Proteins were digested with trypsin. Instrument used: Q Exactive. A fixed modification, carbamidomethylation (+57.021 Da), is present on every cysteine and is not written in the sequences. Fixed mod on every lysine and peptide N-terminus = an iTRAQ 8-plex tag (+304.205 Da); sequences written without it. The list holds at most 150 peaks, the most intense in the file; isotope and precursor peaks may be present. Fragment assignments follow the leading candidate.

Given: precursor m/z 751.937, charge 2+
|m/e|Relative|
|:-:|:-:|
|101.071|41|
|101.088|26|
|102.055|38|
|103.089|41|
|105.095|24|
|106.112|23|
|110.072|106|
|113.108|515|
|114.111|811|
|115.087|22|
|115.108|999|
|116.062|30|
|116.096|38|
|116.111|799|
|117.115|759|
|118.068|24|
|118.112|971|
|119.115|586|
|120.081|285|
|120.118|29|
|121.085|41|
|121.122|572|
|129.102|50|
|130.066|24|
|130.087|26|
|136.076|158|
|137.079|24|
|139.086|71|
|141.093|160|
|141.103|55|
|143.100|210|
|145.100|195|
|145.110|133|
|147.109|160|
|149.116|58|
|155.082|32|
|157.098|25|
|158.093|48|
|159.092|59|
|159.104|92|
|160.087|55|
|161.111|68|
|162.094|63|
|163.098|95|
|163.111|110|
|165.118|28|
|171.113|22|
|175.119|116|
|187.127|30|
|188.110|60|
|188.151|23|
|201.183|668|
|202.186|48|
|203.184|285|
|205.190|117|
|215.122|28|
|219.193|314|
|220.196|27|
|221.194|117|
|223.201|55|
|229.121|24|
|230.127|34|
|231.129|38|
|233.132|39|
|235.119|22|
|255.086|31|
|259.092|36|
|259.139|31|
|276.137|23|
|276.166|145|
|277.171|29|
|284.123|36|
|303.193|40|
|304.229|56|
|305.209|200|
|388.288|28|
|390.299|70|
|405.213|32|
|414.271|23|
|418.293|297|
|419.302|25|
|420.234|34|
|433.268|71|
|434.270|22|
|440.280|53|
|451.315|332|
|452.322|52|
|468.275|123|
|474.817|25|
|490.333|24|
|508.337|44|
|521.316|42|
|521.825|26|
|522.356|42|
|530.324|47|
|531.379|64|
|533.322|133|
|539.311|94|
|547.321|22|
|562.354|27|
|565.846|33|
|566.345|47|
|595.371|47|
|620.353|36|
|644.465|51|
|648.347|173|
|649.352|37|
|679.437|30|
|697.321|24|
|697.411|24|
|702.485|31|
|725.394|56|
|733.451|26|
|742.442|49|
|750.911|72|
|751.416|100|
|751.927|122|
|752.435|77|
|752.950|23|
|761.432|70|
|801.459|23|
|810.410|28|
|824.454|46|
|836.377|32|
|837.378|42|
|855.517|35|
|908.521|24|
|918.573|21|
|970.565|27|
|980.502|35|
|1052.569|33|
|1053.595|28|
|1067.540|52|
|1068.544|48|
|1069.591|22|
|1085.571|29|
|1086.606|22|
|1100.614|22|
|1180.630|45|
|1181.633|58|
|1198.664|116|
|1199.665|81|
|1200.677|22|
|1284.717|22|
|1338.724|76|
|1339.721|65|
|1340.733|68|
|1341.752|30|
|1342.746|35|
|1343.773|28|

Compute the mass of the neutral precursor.
The m/z less the proton mass (1.00728), all multiplied by 2, is 1501.859 Da.

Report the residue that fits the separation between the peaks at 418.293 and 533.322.
Taking the difference yields 115.029, in agreement with aspartate (D), residue mass 115.027.

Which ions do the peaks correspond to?
y1 (451.315), y2 (508.337), y3 (595.371), y4 (742.442), y5 (855.517), y7 (1085.571), b1 (418.293), b2 (533.322), b3 (648.347), b4 (761.432), b7 (1052.569), a1 (390.299), a3 (620.353), intact tag (305.209), reporter (113.108), reporter (114.111), reporter (115.108), reporter (116.111), reporter (117.115), reporter (118.112), reporter (119.115), reporter (120.118), reporter (121.122), y1 iso1 (452.322), b3 iso1 (649.352)

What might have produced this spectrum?
IDDLFSGK (0.99)

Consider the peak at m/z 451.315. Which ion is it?
The identity of the m/z 451.315 peak is y1: the last residue (K), charge 1+.